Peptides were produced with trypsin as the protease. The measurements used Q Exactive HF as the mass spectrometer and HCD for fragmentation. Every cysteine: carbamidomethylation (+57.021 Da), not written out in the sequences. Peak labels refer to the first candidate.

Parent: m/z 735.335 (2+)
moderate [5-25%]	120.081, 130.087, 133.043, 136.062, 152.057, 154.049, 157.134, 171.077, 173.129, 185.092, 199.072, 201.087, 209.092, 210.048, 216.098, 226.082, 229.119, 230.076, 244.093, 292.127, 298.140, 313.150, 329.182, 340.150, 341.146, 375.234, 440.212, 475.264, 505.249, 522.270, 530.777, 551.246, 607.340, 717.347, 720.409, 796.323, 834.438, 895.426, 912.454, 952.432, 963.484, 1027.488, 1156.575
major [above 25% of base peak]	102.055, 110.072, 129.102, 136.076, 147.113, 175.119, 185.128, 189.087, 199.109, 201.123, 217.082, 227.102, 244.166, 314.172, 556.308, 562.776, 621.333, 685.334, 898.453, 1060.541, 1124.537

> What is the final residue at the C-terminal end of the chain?
It is arginine (R).

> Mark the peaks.
175.119  y1 +R
375.234  y3 +TV
522.270  y4 +M[+15.9949]
685.334  y5 +Y
898.453  y7 +NV
1027.488  y8 +E
1124.537  y9 +P
562.776  y9 2+
217.082  b2 +SE
505.249  y4-NH3
621.333  y5-CH4SO
720.409  y6-CH4SO
963.484  y8-CH4SO
1060.541  y9-CH4SO
530.777  y9-CH4SO 2+
199.072  b2-H2O
189.087  a2
341.146  int. PEN
440.212  int. PENV
102.055  immonium E
136.076  immonium Y

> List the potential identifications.
* SEEPENVYM[+15.9949]TVR [0.99]

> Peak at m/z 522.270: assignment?
Identity of m/z 522.270: y4 - the last 4 residues (MTVR), charge 1+.

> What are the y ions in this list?
y1, y3, y4, y5, y7, y8 and y9.

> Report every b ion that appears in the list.
b2.